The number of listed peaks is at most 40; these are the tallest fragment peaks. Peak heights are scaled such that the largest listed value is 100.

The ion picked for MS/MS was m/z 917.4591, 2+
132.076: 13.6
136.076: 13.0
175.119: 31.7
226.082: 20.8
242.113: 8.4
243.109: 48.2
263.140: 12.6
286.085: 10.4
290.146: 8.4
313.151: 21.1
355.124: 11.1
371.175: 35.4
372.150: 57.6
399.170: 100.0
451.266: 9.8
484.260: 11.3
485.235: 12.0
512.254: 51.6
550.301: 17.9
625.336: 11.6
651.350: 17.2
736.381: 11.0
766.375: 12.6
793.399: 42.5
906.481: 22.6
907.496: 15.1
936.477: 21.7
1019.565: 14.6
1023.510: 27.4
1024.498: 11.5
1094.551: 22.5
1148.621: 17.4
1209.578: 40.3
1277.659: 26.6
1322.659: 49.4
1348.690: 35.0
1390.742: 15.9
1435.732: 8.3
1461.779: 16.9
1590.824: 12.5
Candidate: NQELAEELLGWFLDR with an M+1 precursor
Estimated confidence: probable
Also possible: none
Chemical formula: C83H125N21O26
Theoretical neutral mass: 1831.9105 Da
Explained intensity: 46%
Measured neutral mass: 1832.904 Da (M+1 peak)
Order taken from the database: N1-Q2, F12-L13
Fragment annotation:
| m/z | ion |
|---|---|
| 175.119 | y1 |
| 290.146 | y2 |
| 550.301 | y4 |
| 736.381 | y5 |
| 793.399 | y6 |
| 906.481 | y7 |
| 1019.565 | y8 |
| 1148.621 | y9 |
| 1277.659 | y10 |
| 1348.690 | y11 |
| 1461.779 | y12 |
| 1590.824 | y13 |
| 243.109 | b2 |
| 372.150 | b3 |
| 485.235 | b4 |
| 226.082 | b2-NH3 |
| 355.124 | b3-NH3 |
| 1023.510 | b9-NH3 |

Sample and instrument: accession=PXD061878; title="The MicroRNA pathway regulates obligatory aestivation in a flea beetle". Sample organism: Psylliodes chrysocephalus. Sample conditions: material: whole body, adult females (pool of 4). Digestion: trypsin. Instrument: Q Exactive (fragmentation by HCD).